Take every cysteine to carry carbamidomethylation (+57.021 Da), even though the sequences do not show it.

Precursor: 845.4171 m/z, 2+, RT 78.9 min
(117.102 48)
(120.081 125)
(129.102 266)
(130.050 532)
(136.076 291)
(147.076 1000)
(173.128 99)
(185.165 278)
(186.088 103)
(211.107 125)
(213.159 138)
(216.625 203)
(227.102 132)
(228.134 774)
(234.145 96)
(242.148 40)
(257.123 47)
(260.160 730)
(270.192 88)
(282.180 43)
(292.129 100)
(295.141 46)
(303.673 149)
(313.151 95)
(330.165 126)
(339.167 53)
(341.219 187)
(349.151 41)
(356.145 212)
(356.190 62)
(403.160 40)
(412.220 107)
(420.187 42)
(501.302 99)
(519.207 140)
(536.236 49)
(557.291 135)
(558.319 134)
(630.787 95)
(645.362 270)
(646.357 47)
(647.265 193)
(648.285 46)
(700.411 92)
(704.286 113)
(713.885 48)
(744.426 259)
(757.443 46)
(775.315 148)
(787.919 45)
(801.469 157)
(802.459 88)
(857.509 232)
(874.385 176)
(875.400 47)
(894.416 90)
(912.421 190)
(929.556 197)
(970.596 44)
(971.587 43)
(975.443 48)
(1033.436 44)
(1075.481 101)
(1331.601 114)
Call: VQIDTPEEYQGAVIQ
Confidence: very strong, 99%
Modified residues: none; Elemental formula: C74H116N18O27; Calculated mass: 1688.8257 Da; Precursor mass error: -3.6 ppm; Explained intensity: 61%; Bond coverage: 8 of 14; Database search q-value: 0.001; Species: Streptococcus mutans; Observed mass: 1688.820 Da
Identified fragments: y1-17 at 130.050, immonium Y at 136.076, y1 at 147.076, int(VI-28) at 185.165, int(QG) at 186.088, b2-17 at 211.107, int(VI) at 213.159, int(PE) at 227.102, b2 at 228.134, y2-18 at 242.148, int(QGA) at 257.123, y2 at 260.160, int(YQ) at 292.129, int(IDT) at 330.165, b3 at 341.219, int(YQG) at 349.151, int(PEE) at 356.145, int(QGAV) at 356.190, int(YQGA) at 420.187, int(PEEY) at 519.207, b5 at 557.291, int(PEEYQ) at 647.265, int(PEEYQG) at 704.286, b8-18 at 894.416, b8 at 912.421, b9 at 1075.481, b12 at 1331.601

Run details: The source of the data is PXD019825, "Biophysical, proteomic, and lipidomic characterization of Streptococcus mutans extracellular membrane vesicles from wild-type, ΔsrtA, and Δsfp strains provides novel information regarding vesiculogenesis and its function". In terms of species, the sample is from Streptococcus mutans serotype C. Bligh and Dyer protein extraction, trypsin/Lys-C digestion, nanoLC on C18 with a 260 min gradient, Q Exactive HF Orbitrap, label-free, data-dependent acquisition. Sample details: material: cytoplasmic membrane; medium: Terleckyj defined medium; genotype: wild type. Protease: trypsin. The instrument used was Q Exactive HF.